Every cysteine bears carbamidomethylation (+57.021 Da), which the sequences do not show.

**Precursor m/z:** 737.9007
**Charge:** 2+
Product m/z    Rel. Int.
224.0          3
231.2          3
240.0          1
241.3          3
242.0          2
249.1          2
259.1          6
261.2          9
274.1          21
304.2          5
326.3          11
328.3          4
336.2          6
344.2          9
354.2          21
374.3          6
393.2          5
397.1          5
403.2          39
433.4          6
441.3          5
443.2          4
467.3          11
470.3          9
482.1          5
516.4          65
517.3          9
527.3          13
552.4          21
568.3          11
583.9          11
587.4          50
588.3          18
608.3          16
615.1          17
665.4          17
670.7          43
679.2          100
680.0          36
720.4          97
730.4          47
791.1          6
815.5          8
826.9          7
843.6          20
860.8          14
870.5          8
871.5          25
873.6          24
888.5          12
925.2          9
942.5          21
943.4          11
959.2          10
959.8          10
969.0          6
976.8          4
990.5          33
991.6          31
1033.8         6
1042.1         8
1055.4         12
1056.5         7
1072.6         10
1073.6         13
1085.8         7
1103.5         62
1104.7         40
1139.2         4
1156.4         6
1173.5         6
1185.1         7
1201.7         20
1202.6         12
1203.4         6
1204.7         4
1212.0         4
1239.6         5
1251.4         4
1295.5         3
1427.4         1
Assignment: GNSIIM[+15.9949]LE[+14.0157]ALERV 0.90
Error: +0.5 ppm; Neutral mass: 1473.787 Da; Order not fixed by the main ion series: G1-S3, R12-V13
Fragment assignments: 231.2 [a3+], 259.1 [b3+], 274.1 [y2+], 344.2 [a4+], 354.2 [b4-H2O+], 403.2 [y3+], 467.3 [b5-H2O+], 516.4 [y4+], 517.3 [y4+ isotope], 552.4 [y9++], 587.4 [y5+], 588.3 [y5+ isotope], 730.4 [y6+], 843.6 [y7+], 870.5 [b8-H2O+], 871.5 [b8-NH3+], 888.5 [b8+], 942.5 [b9-NH3+], 943.4 [b9-NH3+ isotope], 990.5 [y8+], 1072.6 [b10+], 1103.5 [y9+], 1173.5 [a11+], 1201.7 [b11+], 1202.6 [b11+ isotope]

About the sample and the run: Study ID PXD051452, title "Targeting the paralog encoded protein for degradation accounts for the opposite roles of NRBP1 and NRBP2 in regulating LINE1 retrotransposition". The sample was prepared from Homo sapiens. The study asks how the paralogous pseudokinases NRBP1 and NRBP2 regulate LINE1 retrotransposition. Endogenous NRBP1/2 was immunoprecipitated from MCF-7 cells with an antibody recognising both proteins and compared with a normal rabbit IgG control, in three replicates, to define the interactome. Conditions of this sample: strain: MCF-7; material: cells; extract: immunoprecipitate, in-gel trypsin digest. The digest was prepared with trypsin. Low-resolution MS/MS; allow 0.5 m/z on fragment masses.